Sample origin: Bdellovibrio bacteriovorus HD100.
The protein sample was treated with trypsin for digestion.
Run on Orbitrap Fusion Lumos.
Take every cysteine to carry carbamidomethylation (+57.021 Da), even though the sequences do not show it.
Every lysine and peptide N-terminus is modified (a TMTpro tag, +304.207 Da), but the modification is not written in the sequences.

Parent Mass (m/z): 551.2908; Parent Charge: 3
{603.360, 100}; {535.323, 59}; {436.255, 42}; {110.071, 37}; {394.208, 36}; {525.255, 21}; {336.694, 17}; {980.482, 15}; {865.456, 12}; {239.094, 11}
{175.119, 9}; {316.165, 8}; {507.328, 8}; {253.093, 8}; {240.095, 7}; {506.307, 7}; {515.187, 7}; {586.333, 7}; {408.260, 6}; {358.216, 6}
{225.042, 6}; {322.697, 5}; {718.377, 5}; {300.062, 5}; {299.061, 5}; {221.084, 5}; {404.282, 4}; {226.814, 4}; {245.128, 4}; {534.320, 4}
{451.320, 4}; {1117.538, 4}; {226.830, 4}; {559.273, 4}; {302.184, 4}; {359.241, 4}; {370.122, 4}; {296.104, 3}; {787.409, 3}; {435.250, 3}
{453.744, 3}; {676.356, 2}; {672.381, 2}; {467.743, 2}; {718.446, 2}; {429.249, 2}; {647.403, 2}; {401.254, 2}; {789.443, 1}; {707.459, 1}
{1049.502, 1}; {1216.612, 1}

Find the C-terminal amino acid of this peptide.
R, that is, arginine.

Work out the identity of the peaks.
immonium H at 110.071 | y1 at 175.119 | internal-PF at 245.128 | internal-HD at 253.093 | y5^2+ at 302.184 | internal-PFA at 316.165 | b3^2+ at 336.694 | y3 at 359.241 | b4^2+ at 394.208 | a1 at 408.260 | internal-PFAL at 429.249 | b1 at 436.255 | b5^2+ at 467.743 | y4 at 506.307 | a2 at 507.328 | internal-HDFD at 515.187 | b6^2+ at 525.255 | b2 at 535.323 | y9^2+ at 559.273 | y5-NH3 at 586.333 | y5 at 603.360 | b3 at 672.381 | b4 at 787.409 | y7 at 865.456 | y8 at 980.482 | b6 at 1049.502 | y9 at 1117.538 | y10 at 1216.612

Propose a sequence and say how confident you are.
MVHDFDPFALR
Conf.: 99%

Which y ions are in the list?
y1, y3, y4, y5, y7, y8, y9 and y10.

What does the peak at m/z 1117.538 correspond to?
The peak at m/z 1117.538 belongs to y9, i.e. the last 9 residues (HDFDPFALR), charge 1+.

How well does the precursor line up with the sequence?
Calculated m/z: 551.2910; error: -0.4 ppm.

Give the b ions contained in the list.
b1, b2, b3, b4, b5 and b6.